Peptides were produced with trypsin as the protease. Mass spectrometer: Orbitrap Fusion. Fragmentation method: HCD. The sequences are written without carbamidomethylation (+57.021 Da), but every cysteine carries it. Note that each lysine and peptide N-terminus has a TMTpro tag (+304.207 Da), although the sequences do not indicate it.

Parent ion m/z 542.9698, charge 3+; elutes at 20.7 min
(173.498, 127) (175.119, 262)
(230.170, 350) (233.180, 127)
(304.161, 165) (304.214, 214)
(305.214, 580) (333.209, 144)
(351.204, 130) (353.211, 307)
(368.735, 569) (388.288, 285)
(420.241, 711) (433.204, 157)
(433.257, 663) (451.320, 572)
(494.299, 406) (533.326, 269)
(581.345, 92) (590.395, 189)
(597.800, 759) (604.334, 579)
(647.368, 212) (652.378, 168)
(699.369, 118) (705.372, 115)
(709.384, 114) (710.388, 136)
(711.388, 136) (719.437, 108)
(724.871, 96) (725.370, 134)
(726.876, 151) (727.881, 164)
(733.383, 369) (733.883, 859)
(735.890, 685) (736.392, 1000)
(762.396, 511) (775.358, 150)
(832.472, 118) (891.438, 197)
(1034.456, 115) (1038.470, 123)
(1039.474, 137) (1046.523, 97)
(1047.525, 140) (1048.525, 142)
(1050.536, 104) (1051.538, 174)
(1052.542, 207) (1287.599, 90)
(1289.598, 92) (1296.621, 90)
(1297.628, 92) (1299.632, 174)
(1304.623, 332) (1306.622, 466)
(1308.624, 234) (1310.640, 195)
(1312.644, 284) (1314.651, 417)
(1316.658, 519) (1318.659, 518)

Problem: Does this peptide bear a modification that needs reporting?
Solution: None to report.

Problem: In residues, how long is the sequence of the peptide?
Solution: Its length is 8 residues.

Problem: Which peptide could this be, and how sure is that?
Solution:
1. DLNDEERK (prob. 0.99)

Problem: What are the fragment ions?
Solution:
420.24,b_1
433.26,y_4++
305.21,intact tag
604.33,y_7++
451.32,y_1
368.74,y_3++
762.40,b_4
533.33,b_2
304.21,y_2++
647.37,b_3
891.44,b_5
590.40,y_2-NH3
719.44,y_3-NH3

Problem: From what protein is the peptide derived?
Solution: Ubiquitin conjugation factor E4 A (Ube4a, Q6P7A2), residues 469 to 476.